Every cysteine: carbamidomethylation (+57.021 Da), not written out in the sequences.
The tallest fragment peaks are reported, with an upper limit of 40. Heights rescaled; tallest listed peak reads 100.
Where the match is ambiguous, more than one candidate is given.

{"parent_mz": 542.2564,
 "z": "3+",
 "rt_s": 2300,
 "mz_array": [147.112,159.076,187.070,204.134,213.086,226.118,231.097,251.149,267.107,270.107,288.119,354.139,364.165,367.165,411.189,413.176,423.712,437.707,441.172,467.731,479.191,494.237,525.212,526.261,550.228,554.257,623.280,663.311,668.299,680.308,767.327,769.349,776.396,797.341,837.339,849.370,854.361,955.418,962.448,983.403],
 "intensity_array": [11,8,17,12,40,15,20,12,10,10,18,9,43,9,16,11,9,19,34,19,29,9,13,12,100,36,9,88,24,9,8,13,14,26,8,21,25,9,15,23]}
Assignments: 147.112 is y1, 204.134 is y2, 364.165 is y3, 479.191 is y4, 550.228 is y5, 663.311 is y6, 776.396 is y7, 849.370 is b7, 962.448 is b8, 231.097 is y4-H2O²⁺, 267.107 is y5-NH3²⁺, 226.118 is b2-H2O, 159.076 is internal AD-CO, 187.070 is internal AD
Potential peptides:
#1 DKPLKDVIIADCGK + an iron(III) ion in place of three protons (+52.911 Da) (site open) (fairly high)
Measured neutral mass: 1623.747 Da

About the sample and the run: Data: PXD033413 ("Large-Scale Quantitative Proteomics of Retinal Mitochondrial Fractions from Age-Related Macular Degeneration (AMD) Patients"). The sample comes from Homo sapiens. RPE pellets freeze/thawed, differential centrifugation to organelle-enriched fraction; surfactant cocktail extraction, precipitation, on-pellet tryptic digestion; nano-LC (65 cm C18, 180 min) Orbitrap Fusion Lumos DDA, HCD, 240k MS1 (IonStar label-free). Digestion was done with trypsin. The data come from Orbitrap Fusion Lumos.